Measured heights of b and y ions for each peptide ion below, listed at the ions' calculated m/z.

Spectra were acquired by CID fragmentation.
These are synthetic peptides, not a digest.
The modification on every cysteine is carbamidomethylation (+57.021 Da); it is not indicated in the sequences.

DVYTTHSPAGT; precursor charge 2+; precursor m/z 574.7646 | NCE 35
peak_mz:177.087, h:60, annotation:y2;
peak_mz:215.103, h:190, annotation:b2;
peak_mz:345.177, h:110, annotation:y4;
peak_mz:378.166, h:140, annotation:b3;
peak_mz:432.209, h:110, annotation:y5;
peak_mz:451.206, h:30, annotation:b8²⁺;
peak_mz:467.717, h:999, annotation:y9²⁺;
peak_mz:479.214, h:120, annotation:b4;
peak_mz:486.725, h:100, annotation:b9²⁺;
peak_mz:515.235, h:909, annotation:b10²⁺;
peak_mz:517.251, h:40, annotation:y10²⁺;
peak_mz:670.315, h:160, annotation:y7;
peak_mz:717.320, h:140, annotation:b6;
peak_mz:771.363, h:390, annotation:y8;
peak_mz:804.352, h:150, annotation:b7;
peak_mz:901.405, h:30, annotation:b8;
peak_mz:934.427, h:509, annotation:y9;
peak_mz:972.442, h:729, annotation:b9;
peak_mz:1029.464, h:250, annotation:b10

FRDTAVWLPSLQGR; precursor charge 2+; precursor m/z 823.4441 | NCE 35
peak_mz:304.177, h:103, annotation:b2;
peak_mz:360.199, h:34, annotation:y3;
peak_mz:385.730, h:34, annotation:y7²⁺;
peak_mz:419.204, h:287, annotation:b3;
peak_mz:438.722, h:23, annotation:b7²⁺;
peak_mz:473.283, h:115, annotation:y4;
peak_mz:478.769, h:11, annotation:y8²⁺;
peak_mz:495.264, h:34, annotation:b8²⁺;
peak_mz:520.251, h:69, annotation:b4;
peak_mz:528.303, h:23, annotation:y9²⁺;
peak_mz:543.790, h:34, annotation:b9²⁺;
peak_mz:560.315, h:69, annotation:y5;
peak_mz:563.822, h:23, annotation:y10²⁺;
peak_mz:587.306, h:34, annotation:b10²⁺;
peak_mz:591.289, h:92, annotation:b5;
peak_mz:614.346, h:57, annotation:y11²⁺;
peak_mz:657.368, h:999, annotation:y6;
peak_mz:671.859, h:23, annotation:y12²⁺;
peak_mz:690.357, h:241, annotation:b6;
peak_mz:736.388, h:69, annotation:b13²⁺;
peak_mz:770.452, h:459, annotation:y7;
peak_mz:876.436, h:264, annotation:b7;
peak_mz:956.531, h:723, annotation:y8;
peak_mz:989.520, h:850, annotation:b8;
peak_mz:1055.600, h:333, annotation:y9;
peak_mz:1086.573, h:34, annotation:b9;
peak_mz:1126.637, h:195, annotation:y10;
peak_mz:1173.605, h:207, annotation:b10;
peak_mz:1227.684, h:574, annotation:y11;
peak_mz:1286.689, h:103, annotation:b11;
peak_mz:1342.711, h:413, annotation:y12;
peak_mz:1414.748, h:57, annotation:b12;
peak_mz:1471.769, h:126, annotation:b13

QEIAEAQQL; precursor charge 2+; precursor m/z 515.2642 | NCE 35
peak_mz:260.160, h:448, annotation:y2;
peak_mz:388.219, h:138, annotation:y3;
peak_mz:442.230, h:172, annotation:b4;
peak_mz:459.256, h:276, annotation:y4;
peak_mz:571.272, h:413, annotation:b5;
peak_mz:588.299, h:69, annotation:y5;
peak_mz:642.309, h:310, annotation:b6;
peak_mz:659.336, h:103, annotation:y6;
peak_mz:770.368, h:999, annotation:b7;
peak_mz:898.427, h:172, annotation:b8

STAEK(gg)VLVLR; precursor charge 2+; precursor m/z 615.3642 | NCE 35
peak_mz:175.119, h:60, annotation:y1;
peak_mz:189.087, h:10, annotation:b2;
peak_mz:260.124, h:20, annotation:b3;
peak_mz:288.203, h:649, annotation:y2;
peak_mz:387.271, h:879, annotation:y3;
peak_mz:389.167, h:60, annotation:b4;
peak_mz:421.285, h:70, annotation:y6²⁺;
peak_mz:471.766, h:10, annotation:b8²⁺;
peak_mz:485.806, h:190, annotation:y7²⁺;
peak_mz:500.355, h:629, annotation:y4;
peak_mz:521.324, h:999, annotation:y8²⁺;
peak_mz:571.848, h:90, annotation:y9²⁺;
peak_mz:599.424, h:539, annotation:y5;
peak_mz:631.305, h:160, annotation:b5;
peak_mz:730.373, h:320, annotation:b6;
peak_mz:841.562, h:310, annotation:y6;
peak_mz:843.457, h:639, annotation:b7;
peak_mz:942.525, h:569, annotation:b8;
peak_mz:970.604, h:170, annotation:y7;
peak_mz:1041.641, h:130, annotation:y8;
peak_mz:1055.609, h:280, annotation:b9

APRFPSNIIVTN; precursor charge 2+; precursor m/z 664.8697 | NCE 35
peak_mz:234.108, h:320, annotation:y2;
peak_mz:325.198, h:20, annotation:b3;
peak_mz:333.177, h:130, annotation:y3;
peak_mz:385.701, h:10, annotation:b7²⁺;
peak_mz:442.243, h:130, annotation:b8²⁺;
peak_mz:446.261, h:120, annotation:y4;
peak_mz:472.267, h:50, annotation:b4;
peak_mz:498.785, h:470, annotation:b9²⁺;
peak_mz:548.319, h:699, annotation:b10²⁺;
peak_mz:559.345, h:30, annotation:y5;
peak_mz:569.319, h:10, annotation:b5;
peak_mz:580.825, h:30, annotation:y10²⁺;
peak_mz:598.843, h:999, annotation:b11²⁺;
peak_mz:629.351, h:30, annotation:y11²⁺;
peak_mz:656.352, h:410, annotation:b6;
peak_mz:760.420, h:50, annotation:y7;
peak_mz:770.394, h:50, annotation:b7;
peak_mz:857.473, h:40, annotation:y8;
peak_mz:883.478, h:300, annotation:b8;
peak_mz:996.562, h:559, annotation:b9;
peak_mz:1004.541, h:20, annotation:y9;
peak_mz:1095.631, h:739, annotation:b10;
peak_mz:1196.679, h:40, annotation:b11

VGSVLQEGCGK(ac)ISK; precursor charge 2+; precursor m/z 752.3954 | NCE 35
peak_mz:234.145, h:90, annotation:y2;
peak_mz:244.129, h:40, annotation:b3;
peak_mz:343.198, h:50, annotation:b4;
peak_mz:347.229, h:160, annotation:y3;
peak_mz:456.282, h:120, annotation:b5;
peak_mz:517.334, h:70, annotation:y4;
peak_mz:524.758, h:40, annotation:y9²⁺;
peak_mz:574.356, h:210, annotation:y5;
peak_mz:579.285, h:10, annotation:b11²⁺;
peak_mz:581.300, h:110, annotation:y10²⁺;
peak_mz:584.340, h:130, annotation:b6;
peak_mz:630.834, h:70, annotation:y11²⁺;
peak_mz:674.350, h:60, annotation:y12²⁺;
peak_mz:679.343, h:10, annotation:b13²⁺;
peak_mz:702.861, h:60, annotation:y13²⁺;
peak_mz:713.383, h:180, annotation:b7;
peak_mz:734.387, h:240, annotation:y6;
peak_mz:770.404, h:30, annotation:b8;
peak_mz:791.408, h:999, annotation:y7;
peak_mz:920.451, h:849, annotation:y8;
peak_mz:930.435, h:60, annotation:b9;
peak_mz:987.456, h:20, annotation:b10;
peak_mz:1048.509, h:879, annotation:y9;
peak_mz:1157.562, h:180, annotation:b11;
peak_mz:1161.593, h:579, annotation:y10;
peak_mz:1260.662, h:30, annotation:y11;
peak_mz:1270.646, h:310, annotation:b12;
peak_mz:1357.678, h:80, annotation:b13

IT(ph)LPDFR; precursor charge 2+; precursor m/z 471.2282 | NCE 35
peak_mz:175.119, h:10, annotation:y1;
peak_mz:267.637, h:20, annotation:y4²⁺;
peak_mz:295.105, h:90, annotation:b2;
peak_mz:322.187, h:999, annotation:y2;
peak_mz:324.179, h:30, annotation:y5²⁺;
peak_mz:408.189, h:60, annotation:b3;
peak_mz:414.686, h:20, annotation:y6²⁺;
peak_mz:437.214, h:40, annotation:y3;
peak_mz:534.267, h:470, annotation:y4;
peak_mz:620.269, h:280, annotation:b5;
peak_mz:647.351, h:220, annotation:y5;
peak_mz:828.365, h:50, annotation:y6

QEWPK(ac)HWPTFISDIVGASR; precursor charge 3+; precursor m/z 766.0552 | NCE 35
peak_mz:245.143, h:30, annotation:y5²⁺;
peak_mz:258.108, h:30, annotation:b2;
peak_mz:262.151, h:70, annotation:y2;
peak_mz:301.685, h:20, annotation:y6²⁺;
peak_mz:333.188, h:70, annotation:y3;
peak_mz:356.177, h:20, annotation:b5²⁺;
peak_mz:359.198, h:30, annotation:y7²⁺;
peak_mz:390.210, h:460, annotation:y4;
peak_mz:402.714, h:40, annotation:y8²⁺;
peak_mz:444.188, h:130, annotation:b3;
peak_mz:459.256, h:110, annotation:y9²⁺;
peak_mz:489.278, h:549, annotation:y5;
peak_mz:517.746, h:160, annotation:b7²⁺;
peak_mz:532.790, h:70, annotation:y10²⁺;
peak_mz:541.241, h:30, annotation:b4;
peak_mz:566.272, h:40, annotation:b8²⁺;
peak_mz:583.314, h:40, annotation:y11²⁺;
peak_mz:602.362, h:280, annotation:y6;
peak_mz:616.796, h:140, annotation:b9²⁺;
peak_mz:631.841, h:410, annotation:y12²⁺;
peak_mz:690.330, h:160, annotation:b10²⁺;
peak_mz:711.346, h:70, annotation:b5;
peak_mz:717.389, h:330, annotation:y7;
peak_mz:724.880, h:340, annotation:y13²⁺;
peak_mz:746.872, h:330, annotation:b11²⁺;
peak_mz:790.388, h:170, annotation:b12²⁺;
peak_mz:793.410, h:160, annotation:y14²⁺;
peak_mz:804.421, h:859, annotation:y8;
peak_mz:847.902, h:120, annotation:b13²⁺;
peak_mz:848.405, h:170, annotation:b6;
peak_mz:878.462, h:70, annotation:y15²⁺;
peak_mz:904.444, h:330, annotation:b14²⁺;
peak_mz:917.505, h:360, annotation:y9;
peak_mz:926.989, h:999, annotation:y16²⁺;
peak_mz:953.978, h:190, annotation:b15²⁺;
peak_mz:982.489, h:50, annotation:b16²⁺;
peak_mz:1018.007, h:160, annotation:b17²⁺;
peak_mz:1020.029, h:589, annotation:y17²⁺;
peak_mz:1034.484, h:140, annotation:b7;
peak_mz:1061.523, h:90, annotation:b18²⁺;
peak_mz:1064.573, h:230, annotation:y10;
peak_mz:1084.550, h:40, annotation:y18²⁺;
peak_mz:1131.537, h:20, annotation:b8;
peak_mz:1165.621, h:80, annotation:y11;
peak_mz:1232.585, h:30, annotation:b9;
peak_mz:1262.674, h:390, annotation:y12;
peak_mz:1448.753, h:30, annotation:y13

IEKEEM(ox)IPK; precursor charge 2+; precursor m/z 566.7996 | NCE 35
peak_mz:243.134, h:100, annotation:b2;
peak_mz:244.166, h:250, annotation:y2;
peak_mz:357.250, h:20, annotation:y3;
peak_mz:371.229, h:30, annotation:b3;
peak_mz:388.678, h:20, annotation:b6²⁺;
peak_mz:445.736, h:999, annotation:y7²⁺;
peak_mz:500.271, h:110, annotation:b4;
peak_mz:504.285, h:110, annotation:y4;
peak_mz:510.258, h:240, annotation:y8²⁺;
peak_mz:629.314, h:70, annotation:b5;
peak_mz:633.328, h:180, annotation:y5;
peak_mz:762.370, h:410, annotation:y6;
peak_mz:776.349, h:50, annotation:b6;
peak_mz:889.434, h:290, annotation:b7;
peak_mz:890.465, h:500, annotation:y7;
peak_mz:986.486, h:20, annotation:b8;
peak_mz:1019.508, h:30, annotation:y8

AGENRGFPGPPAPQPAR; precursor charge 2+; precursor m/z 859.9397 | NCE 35
peak_mz:343.209, h:40, annotation:y3;
peak_mz:494.272, h:20, annotation:y10²⁺;
peak_mz:528.253, h:90, annotation:b5;
peak_mz:567.806, h:10, annotation:y11²⁺;
peak_mz:568.320, h:110, annotation:y5;
peak_mz:585.274, h:40, annotation:b6;
peak_mz:639.357, h:20, annotation:y6;
peak_mz:674.368, h:50, annotation:y13²⁺;
peak_mz:688.839, h:20, annotation:b14²⁺;
peak_mz:731.389, h:999, annotation:y14²⁺;
peak_mz:732.342, h:390, annotation:b7;
peak_mz:736.410, h:40, annotation:y7;
peak_mz:737.365, h:20, annotation:b15²⁺;
peak_mz:795.910, h:20, annotation:y15²⁺;
peak_mz:824.421, h:30, annotation:y16²⁺;
peak_mz:829.395, h:60, annotation:b8;
peak_mz:833.463, h:160, annotation:y8;
peak_mz:886.417, h:80, annotation:b9;
peak_mz:890.484, h:50, annotation:y9;
peak_mz:983.469, h:10, annotation:b10;
peak_mz:987.537, h:539, annotation:y10;
peak_mz:1134.605, h:100, annotation:y11;
peak_mz:1151.559, h:150, annotation:b12;
peak_mz:1191.627, h:230, annotation:y12;
peak_mz:1248.612, h:10, annotation:b13;
peak_mz:1376.671, h:100, annotation:b14;
peak_mz:1544.760, h:50, annotation:b16

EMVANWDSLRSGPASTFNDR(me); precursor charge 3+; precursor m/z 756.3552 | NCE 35
peak_mz:261.090, h:60, annotation:b2;
peak_mz:360.159, h:60, annotation:b3;
peak_mz:377.180, h:10, annotation:y6²⁺;
peak_mz:412.698, h:20, annotation:y7²⁺;
peak_mz:418.204, h:70, annotation:y3;
peak_mz:431.196, h:20, annotation:b4;
peak_mz:461.225, h:280, annotation:y8²⁺;
peak_mz:489.736, h:70, annotation:y9²⁺;
peak_mz:533.252, h:60, annotation:y10²⁺;
peak_mz:545.239, h:40, annotation:b5;
peak_mz:565.273, h:250, annotation:y4;
peak_mz:601.785, h:30, annotation:b10²⁺;
peak_mz:611.302, h:480, annotation:y11²⁺;
peak_mz:645.301, h:40, annotation:b11²⁺;
peak_mz:666.321, h:260, annotation:y5;
peak_mz:667.844, h:130, annotation:y12²⁺;
peak_mz:673.812, h:70, annotation:b12²⁺;
peak_mz:711.360, h:340, annotation:y13²⁺;
peak_mz:731.318, h:50, annotation:b6;
peak_mz:768.874, h:949, annotation:y14²⁺;
peak_mz:801.372, h:50, annotation:b15²⁺;
peak_mz:824.390, h:60, annotation:y7;
peak_mz:846.345, h:40, annotation:b7;
peak_mz:851.896, h:30, annotation:b16²⁺;
peak_mz:861.913, h:999, annotation:y15²⁺;
peak_mz:918.935, h:879, annotation:y16²⁺;
peak_mz:921.442, h:340, annotation:y8;
peak_mz:925.431, h:10, annotation:b17²⁺;
peak_mz:954.453, h:969, annotation:y17²⁺;
peak_mz:978.464, h:60, annotation:y9;
peak_mz:982.452, h:20, annotation:b18²⁺;
peak_mz:1003.988, h:619, annotation:y18²⁺;
peak_mz:1039.965, h:20, annotation:b19²⁺;
peak_mz:1046.461, h:40, annotation:b9;
peak_mz:1065.496, h:150, annotation:y10;
peak_mz:1069.508, h:10, annotation:y19²⁺;
peak_mz:1202.562, h:20, annotation:b10;
peak_mz:1289.594, h:10, annotation:b11;
peak_mz:1346.616, h:50, annotation:b12

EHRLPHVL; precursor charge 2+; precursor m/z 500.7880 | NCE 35
peak_mz:231.170, h:50, annotation:y2;
peak_mz:267.109, h:20, annotation:b2;
peak_mz:367.737, h:10, annotation:y6²⁺;
peak_mz:368.229, h:30, annotation:y3;
peak_mz:385.706, h:370, annotation:b6²⁺;
peak_mz:423.210, h:110, annotation:b3;
peak_mz:435.241, h:999, annotation:b7²⁺;
peak_mz:436.267, h:400, annotation:y7²⁺;
peak_mz:465.282, h:110, annotation:y4;
peak_mz:536.294, h:100, annotation:b4;
peak_mz:578.366, h:20, annotation:y5;
peak_mz:633.347, h:20, annotation:b5;
peak_mz:734.467, h:40, annotation:y6;
peak_mz:770.406, h:90, annotation:b6

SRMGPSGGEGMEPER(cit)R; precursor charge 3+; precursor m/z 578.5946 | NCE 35
peak_mz:175.119, h:20, annotation:y1;
peak_mz:244.140, h:20, annotation:b2;
peak_mz:279.653, h:180, annotation:y4²⁺;
peak_mz:332.204, h:30, annotation:y2;
peak_mz:344.175, h:40, annotation:y5²⁺;
peak_mz:365.669, h:10, annotation:b8²⁺;
peak_mz:375.181, h:10, annotation:b3;
peak_mz:409.695, h:50, annotation:y6²⁺;
peak_mz:430.190, h:110, annotation:b9²⁺;
peak_mz:432.202, h:30, annotation:b4;
peak_mz:438.206, h:110, annotation:y7²⁺;
peak_mz:458.701, h:110, annotation:b10²⁺;
peak_mz:461.247, h:20, annotation:y3;
peak_mz:502.727, h:20, annotation:y8²⁺;
peak_mz:524.221, h:320, annotation:b11²⁺;
peak_mz:531.238, h:20, annotation:y9²⁺;
peak_mz:558.299, h:999, annotation:y4;
peak_mz:559.748, h:210, annotation:y10²⁺;
peak_mz:588.742, h:440, annotation:b12²⁺;
peak_mz:603.264, h:10, annotation:y11²⁺;
peak_mz:616.287, h:50, annotation:b6;
peak_mz:637.269, h:30, annotation:b13²⁺;
peak_mz:673.309, h:40, annotation:b7;
peak_mz:680.302, h:10, annotation:y13²⁺;
peak_mz:687.342, h:340, annotation:y5;
peak_mz:701.790, h:40, annotation:b14²⁺;
peak_mz:730.330, h:40, annotation:b8;
peak_mz:745.822, h:40, annotation:y14²⁺;
peak_mz:780.333, h:70, annotation:b15²⁺;
peak_mz:818.383, h:50, annotation:y6;
peak_mz:859.373, h:150, annotation:b9;
peak_mz:875.404, h:90, annotation:y7;
peak_mz:916.394, h:70, annotation:b10;
peak_mz:1047.435, h:70, annotation:b11;
peak_mz:1176.477, h:100, annotation:b12